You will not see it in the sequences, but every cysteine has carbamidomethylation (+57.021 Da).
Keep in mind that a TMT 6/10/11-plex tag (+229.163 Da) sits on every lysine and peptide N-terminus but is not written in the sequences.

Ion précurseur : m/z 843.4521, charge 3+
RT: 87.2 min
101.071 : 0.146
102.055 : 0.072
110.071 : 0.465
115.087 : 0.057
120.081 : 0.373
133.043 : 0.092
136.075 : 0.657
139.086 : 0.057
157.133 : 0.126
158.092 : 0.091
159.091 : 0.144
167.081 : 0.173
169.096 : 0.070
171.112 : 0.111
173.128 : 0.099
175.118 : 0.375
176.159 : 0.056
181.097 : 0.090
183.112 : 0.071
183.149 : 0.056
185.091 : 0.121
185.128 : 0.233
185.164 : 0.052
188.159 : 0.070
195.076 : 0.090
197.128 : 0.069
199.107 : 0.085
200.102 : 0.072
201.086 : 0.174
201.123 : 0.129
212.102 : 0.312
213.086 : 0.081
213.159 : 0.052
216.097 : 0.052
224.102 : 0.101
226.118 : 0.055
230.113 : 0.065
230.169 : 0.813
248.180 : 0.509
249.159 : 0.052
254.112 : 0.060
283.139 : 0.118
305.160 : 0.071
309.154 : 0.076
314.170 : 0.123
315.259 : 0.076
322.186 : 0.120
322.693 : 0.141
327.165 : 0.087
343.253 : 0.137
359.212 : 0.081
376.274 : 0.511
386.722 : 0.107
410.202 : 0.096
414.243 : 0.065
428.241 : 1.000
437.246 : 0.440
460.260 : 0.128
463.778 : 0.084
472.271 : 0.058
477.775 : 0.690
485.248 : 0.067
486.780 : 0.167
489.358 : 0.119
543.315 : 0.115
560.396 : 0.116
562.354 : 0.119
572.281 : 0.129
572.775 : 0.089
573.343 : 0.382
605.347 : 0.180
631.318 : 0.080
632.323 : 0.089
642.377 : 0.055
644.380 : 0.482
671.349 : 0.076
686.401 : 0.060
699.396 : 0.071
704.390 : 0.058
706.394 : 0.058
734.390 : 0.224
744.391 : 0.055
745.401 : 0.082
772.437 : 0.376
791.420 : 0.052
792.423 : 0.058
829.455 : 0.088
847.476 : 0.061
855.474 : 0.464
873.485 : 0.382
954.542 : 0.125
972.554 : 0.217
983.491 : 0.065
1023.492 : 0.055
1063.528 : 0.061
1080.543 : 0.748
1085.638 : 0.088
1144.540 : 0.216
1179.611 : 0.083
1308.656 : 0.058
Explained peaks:
101.071	Q immonium
102.055	E immonium
120.081	F immonium
136.075	Y immonium
158.092	y1-17
175.118	y1
230.169	tag ion
305.160	y2-17
309.154	internal-PTQ-18
314.170	internal-LAE
322.186	y2
327.165	internal-PTQ
359.212	b1
460.260	b2
485.248	y3
572.281	y4
572.775	y9^2
573.343	b3
644.380	b4
671.349	y5
772.437	b5
855.474	b6-18
873.485	b6
954.542	b7-18
972.554	b7
983.491	y8-64
1080.543	y9-64
1085.638	b8
1144.540	y9
1179.611	y10-64
1308.656	y11-64
Proposed peptides:
1. ETLAQTVLAEVPTQM[Oxidation]VSYFR: very likely
Mods: oxidation on M15; Precursor mass error: +5.9 ppm; Backbone bonds with an ion: 14 of 19; Source protein: Copine-1 (Cpne1, Q8C166); Location: 494-513

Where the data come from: Taxonomy: Mus musculus. Experimental condition: material: CD4+ T cell blasts; extract: streptavidin affinity purification; mixed: p110δ-AviTag vs control pull-down, unstimulated vs TCR-stimulated. Digested with trypsin. MS2 spectra: HCD, acquired on Q Exactive Plus.